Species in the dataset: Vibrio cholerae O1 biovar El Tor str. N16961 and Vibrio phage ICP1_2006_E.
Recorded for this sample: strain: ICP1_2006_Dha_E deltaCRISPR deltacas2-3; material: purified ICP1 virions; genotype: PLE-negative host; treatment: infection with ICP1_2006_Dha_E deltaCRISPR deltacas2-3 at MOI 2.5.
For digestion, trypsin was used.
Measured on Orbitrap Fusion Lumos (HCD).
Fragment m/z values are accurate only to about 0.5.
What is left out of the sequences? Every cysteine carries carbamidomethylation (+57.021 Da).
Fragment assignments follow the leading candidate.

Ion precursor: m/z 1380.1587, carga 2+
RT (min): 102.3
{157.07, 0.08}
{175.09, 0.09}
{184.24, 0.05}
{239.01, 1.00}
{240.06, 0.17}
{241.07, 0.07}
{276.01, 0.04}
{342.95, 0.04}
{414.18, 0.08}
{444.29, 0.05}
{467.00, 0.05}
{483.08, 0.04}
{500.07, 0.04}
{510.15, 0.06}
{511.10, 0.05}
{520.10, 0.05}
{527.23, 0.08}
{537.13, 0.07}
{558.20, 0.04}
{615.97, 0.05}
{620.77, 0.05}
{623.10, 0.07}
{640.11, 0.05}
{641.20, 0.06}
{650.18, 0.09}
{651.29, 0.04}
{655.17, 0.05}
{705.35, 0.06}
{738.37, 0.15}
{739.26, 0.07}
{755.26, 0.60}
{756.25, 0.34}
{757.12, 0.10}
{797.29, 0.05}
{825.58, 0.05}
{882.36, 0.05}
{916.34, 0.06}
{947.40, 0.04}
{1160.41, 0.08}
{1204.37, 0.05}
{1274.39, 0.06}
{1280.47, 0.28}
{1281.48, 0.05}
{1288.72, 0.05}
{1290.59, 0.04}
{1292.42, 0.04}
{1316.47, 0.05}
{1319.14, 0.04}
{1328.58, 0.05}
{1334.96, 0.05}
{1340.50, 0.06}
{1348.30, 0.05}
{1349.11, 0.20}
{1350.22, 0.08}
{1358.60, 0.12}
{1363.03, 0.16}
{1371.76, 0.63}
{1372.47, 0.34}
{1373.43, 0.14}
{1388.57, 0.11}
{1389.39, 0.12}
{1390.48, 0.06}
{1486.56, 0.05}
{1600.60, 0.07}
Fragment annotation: 755.26 = b6; 756.25 = b6 iso1; 738.37 = b6-NH3; 1389.39 = b12 iso1; 1388.57 = b12; 175.09 = y1; 650.18 = y5; 414.18 = b3; 527.23 = b4; 157.07 = y1-H2O; 739.26 = b6-NH3 iso1; 1600.60 = y14; 537.13 = y4; 510.15 = b4-NH3; 1486.56 = y13; 520.10 = y4-NH3; 651.29 = y5 iso1; 276.01 = y2
ID: RQEIIDSMGENN(+0.98)GFTSMVVLCTTR, probability 0.95
Mods: deamidation on N12; Elemental formula: C113H187N33O41S3; Calculated mass: 2758.2724 Da; Precursor error: +11.0 ppm; Matched intensity: 30%; Source protein: Putative major head protein (ORF122, F1D1E5); Position in protein: 188-211; Neutral mass: 2758.303 Da; Residues whose order the peaks leave open: R1-E3, I5-D6, S7-E10, G13-V19, C21-T22